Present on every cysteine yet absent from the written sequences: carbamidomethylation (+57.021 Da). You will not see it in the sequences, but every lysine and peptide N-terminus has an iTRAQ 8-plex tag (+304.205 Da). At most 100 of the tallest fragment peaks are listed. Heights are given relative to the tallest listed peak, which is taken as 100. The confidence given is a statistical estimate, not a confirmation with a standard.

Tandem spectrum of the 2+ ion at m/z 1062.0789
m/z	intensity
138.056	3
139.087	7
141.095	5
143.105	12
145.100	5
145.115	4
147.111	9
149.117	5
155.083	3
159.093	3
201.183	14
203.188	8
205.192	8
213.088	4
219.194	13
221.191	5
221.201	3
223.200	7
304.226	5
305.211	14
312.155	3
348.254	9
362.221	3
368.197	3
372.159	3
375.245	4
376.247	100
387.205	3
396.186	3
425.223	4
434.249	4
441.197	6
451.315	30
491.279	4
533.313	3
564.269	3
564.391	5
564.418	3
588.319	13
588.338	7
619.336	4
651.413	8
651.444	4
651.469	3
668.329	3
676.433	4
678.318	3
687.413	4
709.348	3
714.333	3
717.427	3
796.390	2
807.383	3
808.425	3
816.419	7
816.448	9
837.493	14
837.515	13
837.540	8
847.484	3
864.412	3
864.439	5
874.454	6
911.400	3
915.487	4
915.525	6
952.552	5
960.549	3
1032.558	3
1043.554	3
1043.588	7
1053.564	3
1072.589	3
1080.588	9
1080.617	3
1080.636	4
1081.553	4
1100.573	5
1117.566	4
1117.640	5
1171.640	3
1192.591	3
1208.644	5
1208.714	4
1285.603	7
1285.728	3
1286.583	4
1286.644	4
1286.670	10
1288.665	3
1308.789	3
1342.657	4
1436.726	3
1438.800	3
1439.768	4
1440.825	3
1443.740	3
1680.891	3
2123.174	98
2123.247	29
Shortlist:
* APDVEVQGADWSLK	0.99
Mods: only the fixed ones | Elemental formula: C81[13C]14H151N23[15N]2O29 | Calculated monoisotopic mass: 2122.1520 Da | Mass error: -4.1 ppm | Bonds covered: 11 of 13 | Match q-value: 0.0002 | Protein match: AHNAK nucleoprotein (AHNAK, A0ABI8ARF9) | Location: 1033-1046 | Organism: Felis catus | Neutral mass: 2122.143 Da | Order not fixed by the main ion series: P2-D3, V4-E5
Fragment matches: 159.093 -> Imm-W, 305.211 -> intact tag, 312.155 -> int. PDV, 348.254 -> a1+, 376.247 -> b1+, 441.197 -> int. PDVE, 451.315 -> y1+, 564.391 -> y2+, 588.338 -> b3+, 651.444 -> y3+, 816.448 -> b5+, 837.515 -> y4+, 874.454 -> y13++, 915.525 -> b6+, 952.552 -> y5+, 1043.554 -> b7+, 1053.564 -> p-NH3++, 1072.589 -> a8+, 1080.588 -> y7+, 1100.573 -> b8+, 1171.640 -> b9+, 1208.644 -> y8+, 1286.644 -> b10+

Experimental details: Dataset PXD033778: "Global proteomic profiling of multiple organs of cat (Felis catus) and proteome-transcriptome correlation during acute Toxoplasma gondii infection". The sample originates from Felis catus. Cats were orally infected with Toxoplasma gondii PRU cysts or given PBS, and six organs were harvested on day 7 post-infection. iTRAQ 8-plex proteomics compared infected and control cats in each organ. The sample: time: 7 days post-infection. enzyme=trypsin. Source instrument: TripleTOF 5600.